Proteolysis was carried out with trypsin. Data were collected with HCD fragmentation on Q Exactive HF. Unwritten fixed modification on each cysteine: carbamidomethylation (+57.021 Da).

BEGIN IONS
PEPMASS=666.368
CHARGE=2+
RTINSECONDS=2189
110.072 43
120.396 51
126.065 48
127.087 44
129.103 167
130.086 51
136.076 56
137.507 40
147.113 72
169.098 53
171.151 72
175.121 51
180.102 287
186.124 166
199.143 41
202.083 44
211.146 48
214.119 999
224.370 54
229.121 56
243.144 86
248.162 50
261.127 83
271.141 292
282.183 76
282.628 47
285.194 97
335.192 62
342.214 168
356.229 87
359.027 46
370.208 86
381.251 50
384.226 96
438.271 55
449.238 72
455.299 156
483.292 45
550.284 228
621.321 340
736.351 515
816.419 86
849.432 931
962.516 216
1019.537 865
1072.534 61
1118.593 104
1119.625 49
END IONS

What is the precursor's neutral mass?
1330.721 Da, obtained as 2 × (m/z − 1.00728).

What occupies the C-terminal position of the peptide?
Lysine, i.e. K.

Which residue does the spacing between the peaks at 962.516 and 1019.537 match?
The difference is 57.021, which corresponds to glycine (G), residue mass 57.021.

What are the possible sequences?
GGVVGILDATNSTK
Confidence: 99%

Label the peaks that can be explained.
y1-H2O 129.103
y1-NH3 130.086
y1 147.113
internal-VV-CO 171.151
a3 186.124
internal-VV 199.143
internal-NS 202.083
b3 214.119
y2 248.162
y3 335.192
a5 342.214
b5 370.208
y4 449.238
a6 455.299
b6 483.292
y5 550.284
y6 621.321
y7 736.351
y8 849.432
y9 962.516
y10 1019.537

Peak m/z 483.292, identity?
The ion observed at m/z 483.292 is b6. It represents the first 6 residues (GGVVGI), charge 1+.

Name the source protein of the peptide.
fructose-2,6-bisphosphate 2-phosphatase (SMACR_08713, A0A8S8ZIY7), residues 97 to 110.